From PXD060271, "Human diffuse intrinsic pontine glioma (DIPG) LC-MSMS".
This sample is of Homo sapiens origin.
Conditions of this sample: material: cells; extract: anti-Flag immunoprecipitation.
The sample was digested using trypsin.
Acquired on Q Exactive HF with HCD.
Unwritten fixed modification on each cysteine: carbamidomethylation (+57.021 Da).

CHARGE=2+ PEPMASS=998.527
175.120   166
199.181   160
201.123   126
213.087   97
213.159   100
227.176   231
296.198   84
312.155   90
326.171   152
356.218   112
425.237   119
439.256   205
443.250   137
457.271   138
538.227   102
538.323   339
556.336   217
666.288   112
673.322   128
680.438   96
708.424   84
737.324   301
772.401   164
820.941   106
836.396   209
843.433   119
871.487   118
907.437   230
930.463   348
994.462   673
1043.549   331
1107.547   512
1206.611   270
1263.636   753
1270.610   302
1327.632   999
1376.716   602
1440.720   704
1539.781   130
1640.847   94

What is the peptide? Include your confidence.
LLETVLGYISAVAQSM(ox)ER
How sure: almost certain

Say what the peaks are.
y1 (175.120), a2 (199.181), internal TV (201.123), internal VL (213.159), b2 (227.176), b3 (356.218), b4-H2O (439.256), internal LETV (443.250), b4 (457.271), y4 (538.227), b5-H2O (538.323), b5 (556.336), y5 (666.288), y6-CH4SO (673.322), b7-H2O (708.424), y6 (737.324), y7-CH4SO (772.401), y7 (836.396), y8-CH4SO (843.433), b8-H2O (871.487), y8 (907.437), y9-CH4SO (930.463), y9 (994.462), y10-CH4SO (1043.549), y10 (1107.547), y11-CH4SO (1206.611), y12-CH4SO (1263.636), y11 (1270.610), y12 (1327.632), y13-CH4SO (1376.716), y13 (1440.720), y14 (1539.781), y15 (1640.847)